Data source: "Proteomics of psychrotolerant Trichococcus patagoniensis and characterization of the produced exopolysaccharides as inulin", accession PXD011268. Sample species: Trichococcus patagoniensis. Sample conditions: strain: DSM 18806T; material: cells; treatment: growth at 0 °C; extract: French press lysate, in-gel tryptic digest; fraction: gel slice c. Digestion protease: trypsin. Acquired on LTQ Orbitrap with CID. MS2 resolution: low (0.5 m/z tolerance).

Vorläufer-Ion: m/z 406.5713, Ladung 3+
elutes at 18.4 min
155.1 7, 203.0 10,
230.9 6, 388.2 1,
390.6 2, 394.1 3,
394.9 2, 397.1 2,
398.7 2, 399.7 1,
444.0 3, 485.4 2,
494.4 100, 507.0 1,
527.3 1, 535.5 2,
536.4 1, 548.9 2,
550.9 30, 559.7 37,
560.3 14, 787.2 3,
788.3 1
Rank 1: VMTVGDKQLVK (prob. 99%)
PTMs: none; Monoisotopic mass: 1216.6849 Da; Precursor error: +5.8 ppm; Bond coverage: 4 of 10; From protein: Glyceraldehyde-3-phosphate dehydrogenase (C8U37_105161, A0A2T5IN64); Species: Trichococcus patagoniensis; Measured neutral mass: 1216.692 Da
Peak identities:
203.0	a2
230.9	b2
394.1	y7++
444.0	y8++
485.4	y9-H2O++
494.4	y9++
550.9	y10-H2O++
559.7	y10++
787.2	y7
788.3	y7 iso1